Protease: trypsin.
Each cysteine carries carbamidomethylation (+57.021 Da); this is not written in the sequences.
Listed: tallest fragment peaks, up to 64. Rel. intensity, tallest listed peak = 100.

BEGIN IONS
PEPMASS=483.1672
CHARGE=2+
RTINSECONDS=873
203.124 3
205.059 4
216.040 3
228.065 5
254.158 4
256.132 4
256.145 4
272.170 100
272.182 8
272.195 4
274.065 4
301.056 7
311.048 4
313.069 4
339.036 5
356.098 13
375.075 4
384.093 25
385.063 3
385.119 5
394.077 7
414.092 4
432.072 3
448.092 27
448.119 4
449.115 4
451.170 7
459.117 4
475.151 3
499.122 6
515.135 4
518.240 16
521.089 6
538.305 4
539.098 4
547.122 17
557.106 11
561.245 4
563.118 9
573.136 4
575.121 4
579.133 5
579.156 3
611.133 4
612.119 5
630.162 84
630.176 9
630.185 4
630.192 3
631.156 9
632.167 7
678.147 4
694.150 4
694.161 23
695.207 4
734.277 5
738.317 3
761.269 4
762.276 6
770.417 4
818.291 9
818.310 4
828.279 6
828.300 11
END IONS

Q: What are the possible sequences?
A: M[Oxidation]GY[Phospho]MDPR
Probability correct: 0.99

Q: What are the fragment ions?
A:
272.17: y2
384.09: b3-CH4SO
448.09: b3
451.17: prec-CH4SO^2
515.14: b4-CH4SO
518.24: y4
547.12: internal GY[Phospho]MD
579.13: b4
630.16: b5-CH4SO
694.16: b5
761.27: y5
818.29: y6

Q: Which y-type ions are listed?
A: y2, y4, y5 and y6.